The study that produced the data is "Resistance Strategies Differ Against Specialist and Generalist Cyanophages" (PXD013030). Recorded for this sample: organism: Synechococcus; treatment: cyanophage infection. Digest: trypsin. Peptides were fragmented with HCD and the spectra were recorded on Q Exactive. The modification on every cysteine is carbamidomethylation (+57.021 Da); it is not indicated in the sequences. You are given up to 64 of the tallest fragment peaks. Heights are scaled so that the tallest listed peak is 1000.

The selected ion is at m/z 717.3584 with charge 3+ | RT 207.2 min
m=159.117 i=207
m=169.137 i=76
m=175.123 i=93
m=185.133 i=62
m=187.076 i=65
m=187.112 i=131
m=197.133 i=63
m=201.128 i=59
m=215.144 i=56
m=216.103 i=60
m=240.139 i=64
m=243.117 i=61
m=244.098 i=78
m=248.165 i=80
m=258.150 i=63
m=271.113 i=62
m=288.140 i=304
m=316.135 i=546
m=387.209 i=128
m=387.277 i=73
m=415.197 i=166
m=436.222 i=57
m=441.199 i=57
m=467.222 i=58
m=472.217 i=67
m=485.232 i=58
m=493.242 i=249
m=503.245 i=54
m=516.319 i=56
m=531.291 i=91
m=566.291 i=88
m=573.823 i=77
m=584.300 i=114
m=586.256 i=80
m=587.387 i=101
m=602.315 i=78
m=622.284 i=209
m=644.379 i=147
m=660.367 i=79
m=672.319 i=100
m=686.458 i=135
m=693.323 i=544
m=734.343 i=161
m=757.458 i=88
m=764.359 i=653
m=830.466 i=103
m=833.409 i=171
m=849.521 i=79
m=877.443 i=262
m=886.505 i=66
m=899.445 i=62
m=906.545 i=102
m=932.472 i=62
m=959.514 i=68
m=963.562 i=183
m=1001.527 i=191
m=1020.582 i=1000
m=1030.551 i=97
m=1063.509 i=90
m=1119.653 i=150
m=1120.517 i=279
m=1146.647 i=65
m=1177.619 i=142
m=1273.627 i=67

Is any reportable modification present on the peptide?
None.

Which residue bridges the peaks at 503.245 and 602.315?
The residue mass of valine (V) is 99.068, which matches the gap of 99.070.

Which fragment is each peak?
y4 (436.222), y5 +G (493.242), y6 +E (622.284), y7 +A (693.323), y8 +A (764.359), y9 +L (877.443), y11 +GE (1063.509), y12 +G (1120.517), b5 (503.245), b6 +V (602.315), b10 (1030.551), b13 +GGE (1273.627), b5-18 (485.232), b6-18 (584.300), b9-18 (899.445)

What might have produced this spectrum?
{"SVSQTVLDSLGGELAAEGGMTK": "99%"}

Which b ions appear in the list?
b5, b6, b10 and b13.